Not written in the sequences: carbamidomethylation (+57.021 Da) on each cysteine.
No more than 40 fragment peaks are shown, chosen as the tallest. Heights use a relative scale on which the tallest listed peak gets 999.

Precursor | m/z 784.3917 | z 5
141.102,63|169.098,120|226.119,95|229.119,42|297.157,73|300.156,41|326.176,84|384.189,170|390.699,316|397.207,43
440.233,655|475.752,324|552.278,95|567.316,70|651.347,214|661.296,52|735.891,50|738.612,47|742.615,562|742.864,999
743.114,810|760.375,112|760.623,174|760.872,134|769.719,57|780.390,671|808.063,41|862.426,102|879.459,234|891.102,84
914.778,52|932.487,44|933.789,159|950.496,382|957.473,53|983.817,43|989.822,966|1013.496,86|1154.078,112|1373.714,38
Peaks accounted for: y20++ 1154.078, y20+++ 769.719, y23+++ +SYN 891.102, y24+++ +A 914.778, y25+++ +G 933.789, y26+++ +A 957.473, y27+++ +P 989.822, y28+++ +A 1013.496, b4 384.189, b6 +PA 552.278, b7 +V 651.347, b8 +E 780.390, b9 +V 879.459, b10 +A 950.496, b9-NH3 862.426, b10-H2O 932.487, int. AP-CO 141.102, int. AP 169.098, int. PAG 226.119, int. VE 229.119, int. QAP 297.157, int. AVE 300.156, int. PAVE 397.207, int. PAVEVA 567.316
Leading candidate: PSQAPAVEVAPAGASYNPSFEDHQTLLSAAHEVELQR selected as M+1
Est. probability: 90%
Calculated monoisotopic mass: 3915.9028 Da
Intensity explained: 48%
Backbone bonds with an ion: 11 of 36
Protein match: Ribosome biogenesis protein NOP53 (NOP53, Q9NZM5)
Protein's organism: Homo sapiens
Measured neutral mass: 3916.922 Da (M+1 peak)

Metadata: This sample is of Homo sapiens origin. Proteolysis was carried out with trypsin. Fragmented by HCD.